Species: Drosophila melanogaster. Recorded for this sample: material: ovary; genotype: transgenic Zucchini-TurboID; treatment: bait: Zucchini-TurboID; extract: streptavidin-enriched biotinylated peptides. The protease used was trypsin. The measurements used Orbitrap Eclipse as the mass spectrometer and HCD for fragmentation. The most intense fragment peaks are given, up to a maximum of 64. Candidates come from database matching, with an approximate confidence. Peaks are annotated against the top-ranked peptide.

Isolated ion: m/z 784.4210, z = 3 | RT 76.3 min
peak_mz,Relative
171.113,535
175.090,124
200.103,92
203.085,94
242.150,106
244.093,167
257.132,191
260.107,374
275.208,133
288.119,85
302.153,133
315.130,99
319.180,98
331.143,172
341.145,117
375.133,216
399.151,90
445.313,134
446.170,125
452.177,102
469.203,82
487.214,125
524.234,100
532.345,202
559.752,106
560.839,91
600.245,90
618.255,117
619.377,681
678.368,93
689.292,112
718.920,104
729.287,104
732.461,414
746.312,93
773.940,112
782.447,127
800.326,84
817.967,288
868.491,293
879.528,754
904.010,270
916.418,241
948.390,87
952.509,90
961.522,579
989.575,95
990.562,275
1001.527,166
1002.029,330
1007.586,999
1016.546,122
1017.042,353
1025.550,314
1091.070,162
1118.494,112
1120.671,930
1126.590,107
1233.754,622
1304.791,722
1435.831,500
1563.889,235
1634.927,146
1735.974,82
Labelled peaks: y_2 +KK = 275.208; y_4 +GL = 445.313; y_5 +S = 532.345; y_6 +S = 619.377; y_7 +I = 732.461; y_8 +F = 879.528; y_9 +Q = 1007.586; y_10 +L = 1120.671; y_10^2+ = 560.839; y_11 +L = 1233.754; y_12 +A = 1304.791; y_13 +M = 1435.831; y_14 +Q = 1563.889; y_14^2+ = 782.447; y_15 +A = 1634.927; y_15^2+ = 817.967; y_16 +T = 1735.974; y_16^2+ = 868.491; y_17^2+ +A = 904.010; y_18^2+ +D = 961.522; y_19^2+ +Q = 1025.550; y_20^2+ +M = 1091.070; y_21^2+ +A = 1126.590; b_2 +VA = 171.113; b_3 +M = 302.153; b_9 = 916.418; b_11 +MA = 1118.494; y_9-18 = 989.575; y_9-17 = 990.562; y_14-17^2+ = 773.940; y_18-18^2+ = 952.509; y_19-18^2+ = 1016.546; y_19-17^2+ = 1017.042; AM-28 internal = 175.090; AQ internal = 200.103; AM internal = 203.085; LQ internal = 242.150; QD internal = 244.093; MQ internal = 260.107; DAT internal = 288.119; QDA internal = 315.130; AMQ internal = 331.143; MQD internal = 375.133; AMQD internal = 446.170
Leading candidate: VAMQDATAQMALLQFISSGLKK 0.99
Chemical formula: C103H175N27O31S2 | Mass error: +1.0 ppm | Matched intensity: 84% | Bonds covered: 19 of 21 | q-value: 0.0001 | Source protein: Aconitate hydratase, mitochondrial (mAcon1, Q9VIE8) | Residues: 103-124 | Measured neutral mass: 2350.241 Da